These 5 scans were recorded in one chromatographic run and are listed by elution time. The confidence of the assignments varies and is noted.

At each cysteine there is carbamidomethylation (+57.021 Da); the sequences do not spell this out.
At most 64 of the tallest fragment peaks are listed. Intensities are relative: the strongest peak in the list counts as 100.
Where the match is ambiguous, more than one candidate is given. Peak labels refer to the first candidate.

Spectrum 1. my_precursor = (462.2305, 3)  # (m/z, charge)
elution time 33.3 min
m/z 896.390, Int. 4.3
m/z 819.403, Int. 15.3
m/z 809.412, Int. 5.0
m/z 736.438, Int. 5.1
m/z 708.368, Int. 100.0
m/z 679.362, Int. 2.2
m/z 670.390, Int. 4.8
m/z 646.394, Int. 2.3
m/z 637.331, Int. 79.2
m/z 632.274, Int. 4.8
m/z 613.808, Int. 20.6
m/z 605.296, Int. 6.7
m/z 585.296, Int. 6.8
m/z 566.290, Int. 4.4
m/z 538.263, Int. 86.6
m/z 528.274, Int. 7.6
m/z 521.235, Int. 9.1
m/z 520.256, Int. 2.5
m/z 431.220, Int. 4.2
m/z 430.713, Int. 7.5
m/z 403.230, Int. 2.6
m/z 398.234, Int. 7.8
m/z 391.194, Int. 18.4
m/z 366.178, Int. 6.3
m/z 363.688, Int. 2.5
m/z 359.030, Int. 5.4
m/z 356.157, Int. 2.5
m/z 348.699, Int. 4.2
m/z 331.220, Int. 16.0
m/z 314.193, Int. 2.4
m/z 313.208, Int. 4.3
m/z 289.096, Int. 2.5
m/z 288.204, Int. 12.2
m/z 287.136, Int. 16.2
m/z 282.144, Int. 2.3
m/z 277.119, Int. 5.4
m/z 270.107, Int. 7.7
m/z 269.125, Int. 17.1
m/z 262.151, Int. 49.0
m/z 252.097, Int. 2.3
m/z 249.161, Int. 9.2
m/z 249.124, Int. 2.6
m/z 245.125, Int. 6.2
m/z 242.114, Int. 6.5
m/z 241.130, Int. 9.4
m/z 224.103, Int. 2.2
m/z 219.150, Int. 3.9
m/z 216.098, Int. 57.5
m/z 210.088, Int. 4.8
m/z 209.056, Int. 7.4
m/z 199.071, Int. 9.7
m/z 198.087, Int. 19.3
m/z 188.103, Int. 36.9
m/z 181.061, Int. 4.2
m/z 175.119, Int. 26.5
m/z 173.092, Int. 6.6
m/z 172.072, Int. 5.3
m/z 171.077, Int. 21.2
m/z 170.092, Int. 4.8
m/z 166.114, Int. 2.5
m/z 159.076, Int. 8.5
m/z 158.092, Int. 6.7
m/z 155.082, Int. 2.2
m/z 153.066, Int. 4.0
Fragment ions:
175.119: y1 +R
331.220: y2 +R
166.114: y2++
348.699: y5++ +HLD
398.234: y6++ +V
528.274: y8++ +ME
585.296: y9++ +N
613.808: y10++ +G
159.076: b2 +GT
216.098: b3 +G
158.092: y1-NH3
313.208: y2-H2O
314.193: y2-NH3
679.362: y5-NH3
605.296: y10-NH3++
198.087: b3-H2O
188.103: a3
366.178: internal EVH
Proposed peptide: GTGNMEVHLDRR (0.90)
Formula: C55H93N21O19S; Intensity explained: 29%; Backbone bonds with an ion: 7 of 11; Stretches of unproven order: G1-T2, M5-E6, H8-D10

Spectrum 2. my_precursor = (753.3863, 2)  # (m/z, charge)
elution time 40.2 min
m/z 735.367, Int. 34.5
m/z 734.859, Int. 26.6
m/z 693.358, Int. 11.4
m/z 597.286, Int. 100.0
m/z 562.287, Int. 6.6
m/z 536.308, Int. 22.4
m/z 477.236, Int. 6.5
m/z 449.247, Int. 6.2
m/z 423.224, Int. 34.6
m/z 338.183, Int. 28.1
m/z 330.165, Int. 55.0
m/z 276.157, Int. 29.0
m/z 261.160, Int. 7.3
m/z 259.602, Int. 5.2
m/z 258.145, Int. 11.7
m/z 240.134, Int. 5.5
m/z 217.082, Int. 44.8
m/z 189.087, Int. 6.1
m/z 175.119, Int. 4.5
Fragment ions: -
Proposed peptide: none found

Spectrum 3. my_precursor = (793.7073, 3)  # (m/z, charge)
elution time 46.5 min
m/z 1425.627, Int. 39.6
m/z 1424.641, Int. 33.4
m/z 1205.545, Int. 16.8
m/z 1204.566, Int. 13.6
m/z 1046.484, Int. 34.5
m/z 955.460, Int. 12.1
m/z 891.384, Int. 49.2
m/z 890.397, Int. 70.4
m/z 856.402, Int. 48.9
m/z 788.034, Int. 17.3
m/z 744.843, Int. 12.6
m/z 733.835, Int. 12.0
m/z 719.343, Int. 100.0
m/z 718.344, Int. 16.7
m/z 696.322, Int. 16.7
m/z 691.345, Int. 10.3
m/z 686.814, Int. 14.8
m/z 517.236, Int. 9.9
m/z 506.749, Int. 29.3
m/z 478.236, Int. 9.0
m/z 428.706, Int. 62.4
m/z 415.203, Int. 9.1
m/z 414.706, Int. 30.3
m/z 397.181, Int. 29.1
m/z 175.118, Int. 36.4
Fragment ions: -
Proposed peptide: none found

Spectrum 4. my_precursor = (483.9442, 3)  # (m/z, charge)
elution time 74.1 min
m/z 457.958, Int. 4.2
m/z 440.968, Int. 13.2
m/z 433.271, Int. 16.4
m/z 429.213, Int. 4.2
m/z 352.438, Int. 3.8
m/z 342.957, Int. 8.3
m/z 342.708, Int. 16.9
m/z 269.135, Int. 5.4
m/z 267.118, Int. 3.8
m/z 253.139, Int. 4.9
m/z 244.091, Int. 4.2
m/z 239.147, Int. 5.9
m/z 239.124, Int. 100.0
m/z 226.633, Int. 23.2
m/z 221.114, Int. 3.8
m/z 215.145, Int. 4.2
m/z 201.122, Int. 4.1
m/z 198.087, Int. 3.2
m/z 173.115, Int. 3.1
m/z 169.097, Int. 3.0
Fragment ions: -
Proposed peptide: not identified

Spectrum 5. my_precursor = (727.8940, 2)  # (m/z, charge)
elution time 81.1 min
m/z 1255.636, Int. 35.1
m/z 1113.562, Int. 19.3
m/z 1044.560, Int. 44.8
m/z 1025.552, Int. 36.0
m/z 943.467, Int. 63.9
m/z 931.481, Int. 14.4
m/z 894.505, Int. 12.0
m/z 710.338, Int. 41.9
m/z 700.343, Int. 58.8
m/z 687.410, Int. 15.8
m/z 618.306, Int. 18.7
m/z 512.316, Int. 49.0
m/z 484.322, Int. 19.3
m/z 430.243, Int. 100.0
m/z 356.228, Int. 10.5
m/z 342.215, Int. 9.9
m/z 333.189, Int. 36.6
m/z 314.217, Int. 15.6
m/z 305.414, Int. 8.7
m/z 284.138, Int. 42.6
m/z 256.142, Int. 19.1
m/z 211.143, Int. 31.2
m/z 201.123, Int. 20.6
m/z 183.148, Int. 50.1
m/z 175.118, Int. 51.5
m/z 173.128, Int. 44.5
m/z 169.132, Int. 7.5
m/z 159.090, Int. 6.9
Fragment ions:
333.189: y2 +WK
430.243: y3 +P
618.306: y5 +GM
943.467: y8 +PVE
1113.562: y10 +GL
342.215: b4
512.316: b6 +GL
894.505: b10
1025.552: b11 +M
314.217: a4
484.322: a6
159.090: imm. W
Proposed peptide: KGGVGLPVEGMPWK (0.90)
Formula: C67H107N17O17S; Intensity explained: 44%; Backbone bonds with an ion: 6 of 13; Stretches of unproven order: K1-V4, G5-L6, P7-E9, W13-K14

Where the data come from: Source species: Nitrospira marina Nb-295. The sample: strain: Nb-295; material: cells. Protein digestion was performed with trypsin. Measured on Q Exactive.